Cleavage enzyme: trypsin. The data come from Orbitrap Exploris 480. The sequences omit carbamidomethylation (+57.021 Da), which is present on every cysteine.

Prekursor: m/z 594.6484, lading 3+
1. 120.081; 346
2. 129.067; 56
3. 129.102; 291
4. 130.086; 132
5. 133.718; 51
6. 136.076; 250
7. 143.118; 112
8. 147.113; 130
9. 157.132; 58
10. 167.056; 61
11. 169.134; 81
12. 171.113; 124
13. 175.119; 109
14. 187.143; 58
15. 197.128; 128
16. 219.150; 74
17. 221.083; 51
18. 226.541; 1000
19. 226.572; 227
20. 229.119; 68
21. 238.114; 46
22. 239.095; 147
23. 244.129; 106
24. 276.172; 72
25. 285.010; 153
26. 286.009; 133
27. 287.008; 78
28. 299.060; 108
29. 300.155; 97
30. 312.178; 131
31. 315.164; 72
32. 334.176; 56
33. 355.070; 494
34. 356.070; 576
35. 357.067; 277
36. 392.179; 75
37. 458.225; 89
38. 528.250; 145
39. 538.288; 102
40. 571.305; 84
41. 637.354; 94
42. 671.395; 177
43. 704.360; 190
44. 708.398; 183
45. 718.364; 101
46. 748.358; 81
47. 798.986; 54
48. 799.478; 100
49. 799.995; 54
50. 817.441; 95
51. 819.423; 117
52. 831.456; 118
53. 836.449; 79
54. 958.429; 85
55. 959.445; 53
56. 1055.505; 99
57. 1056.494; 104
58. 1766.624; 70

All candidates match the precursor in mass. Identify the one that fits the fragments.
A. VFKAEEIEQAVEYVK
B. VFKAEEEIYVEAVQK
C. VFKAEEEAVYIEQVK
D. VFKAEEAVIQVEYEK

A; VFKAEEIEQAVEYVK. Matches among the b and y ions: 7 for A, 3 for B, 2 for C and 2 for D.

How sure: almost certain
Marked peaks:
ion	m/z
imm F	120.081
y1-H2O	129.102
imm Y	136.076
b6	704.360
y6	708.398
y1-NH3	130.086
y1	147.113
y7-NH3	819.423
y4	538.288
int(AVE)	300.155
b7	817.441
y5	637.354
int(KAEE)	458.225
y7	836.449
int(VEY)	392.179
a2	219.150